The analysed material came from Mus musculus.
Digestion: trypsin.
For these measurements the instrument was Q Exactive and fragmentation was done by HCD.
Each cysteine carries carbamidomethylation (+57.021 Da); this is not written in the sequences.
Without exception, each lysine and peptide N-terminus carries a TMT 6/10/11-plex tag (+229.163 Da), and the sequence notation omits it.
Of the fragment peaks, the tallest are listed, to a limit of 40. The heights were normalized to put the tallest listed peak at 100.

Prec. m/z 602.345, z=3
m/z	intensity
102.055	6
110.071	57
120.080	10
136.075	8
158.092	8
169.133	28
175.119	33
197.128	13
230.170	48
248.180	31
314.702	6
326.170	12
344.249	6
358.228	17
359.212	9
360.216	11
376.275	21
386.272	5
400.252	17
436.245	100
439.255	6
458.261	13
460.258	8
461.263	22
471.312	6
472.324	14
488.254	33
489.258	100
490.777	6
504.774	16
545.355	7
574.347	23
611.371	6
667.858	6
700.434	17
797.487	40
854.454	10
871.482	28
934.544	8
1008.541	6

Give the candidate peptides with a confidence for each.
1. RLEAGDHPVELLAR [confident, 99%]

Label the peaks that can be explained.
ion	m/z
y1	175.119
y4	472.324
y6	700.434
y7	797.487
y8	934.544
b1	386.272
b3(2+)	314.702
b6	871.482
b6(2+)	436.245
b7	1008.541
b7(2+)	504.774
y1-NH3	158.092
b3-NH3	611.371
b6-NH3	854.454
internal PV-CO	169.133
internal PV	197.128
internal PVE	326.170
internal PVEL	439.255
immonium E	102.055
immonium H	110.071
whole tag	230.170

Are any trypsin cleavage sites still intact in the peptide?
The peptide has 1, after R1.

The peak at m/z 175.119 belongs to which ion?
The peak at m/z 175.119 is assigned to y1, which represents the last residue (R), charge 1+.

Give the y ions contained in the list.
y1, y4, y6, y7 and y8.